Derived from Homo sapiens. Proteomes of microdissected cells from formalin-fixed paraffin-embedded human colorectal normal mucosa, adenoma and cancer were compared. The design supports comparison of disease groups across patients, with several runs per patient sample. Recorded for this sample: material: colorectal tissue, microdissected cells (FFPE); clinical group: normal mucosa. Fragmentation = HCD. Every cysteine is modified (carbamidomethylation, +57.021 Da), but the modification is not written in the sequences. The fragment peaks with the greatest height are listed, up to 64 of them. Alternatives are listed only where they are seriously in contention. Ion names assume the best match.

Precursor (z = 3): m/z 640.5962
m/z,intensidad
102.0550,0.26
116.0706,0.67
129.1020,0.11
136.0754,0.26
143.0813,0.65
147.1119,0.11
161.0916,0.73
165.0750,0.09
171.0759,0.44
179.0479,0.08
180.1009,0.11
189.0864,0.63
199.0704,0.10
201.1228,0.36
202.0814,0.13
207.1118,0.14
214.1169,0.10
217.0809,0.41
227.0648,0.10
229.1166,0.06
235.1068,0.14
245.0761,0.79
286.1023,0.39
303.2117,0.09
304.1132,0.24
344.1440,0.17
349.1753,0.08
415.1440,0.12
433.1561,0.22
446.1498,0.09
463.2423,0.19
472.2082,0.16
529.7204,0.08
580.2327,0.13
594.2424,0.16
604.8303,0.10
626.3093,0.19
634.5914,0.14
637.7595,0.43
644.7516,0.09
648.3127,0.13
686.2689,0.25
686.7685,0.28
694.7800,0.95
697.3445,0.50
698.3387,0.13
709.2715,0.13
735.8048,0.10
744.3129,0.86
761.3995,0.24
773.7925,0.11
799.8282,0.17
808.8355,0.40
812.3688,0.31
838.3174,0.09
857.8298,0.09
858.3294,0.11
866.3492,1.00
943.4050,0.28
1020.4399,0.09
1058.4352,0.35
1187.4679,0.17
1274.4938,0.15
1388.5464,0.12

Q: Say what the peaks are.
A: 147.1119 y1+ +K, 303.2117 y2+ +R, 463.2423 y3+ +C, 626.3093 y4+ +Y, 697.3445 y5+ +A, 349.1753 y5++, 812.3688 y6+ +D, 943.4050 y7+ +M, 472.2082 y7++, 1058.4352 y8+ +D, 529.7204 y8++, 1187.4679 y9+ +E, 594.2424 y9++, 637.7595 y10++ +S, 1388.5464 y11+ +N, 694.7800 y11++, 744.3129 y12++ +V, 808.8355 y13++ +E, 866.3492 y14++ +D, 189.0864 b2+ +ST, 304.1132 b3+ +D, 433.1561 b4+ +E, 129.1020 y1-H2O+, 686.2689 y11-NH3++, 735.8048 y12-NH3++, 799.8282 y13-H2O++, 857.8298 y14-NH3++, 171.0759 b2-H2O+, 286.1023 b3-H2O+, 415.1440 b4-H2O+, 161.0916 a2+, 634.5914 precursor-H2O+++, 199.0704 int TD-H2O, 201.1228 int EV-CO, 202.0814 int NS, 207.1118 int AY-CO, 214.1169 int VN, 217.0809 int TD, 227.0648 int DE-H2O, 229.1166 int EV, 235.1068 int AY, 245.0761 int DE, 344.1440 int DEV, 446.1498 int NSED, 102.0550 E immonium, 136.0754 Y immonium, 686.7685 y11-NH3++ isotope, 858.3294 y14-NH3++ isotope

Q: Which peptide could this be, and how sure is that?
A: STDEVNSEDMDAYCRK
Confidence: very high, 99%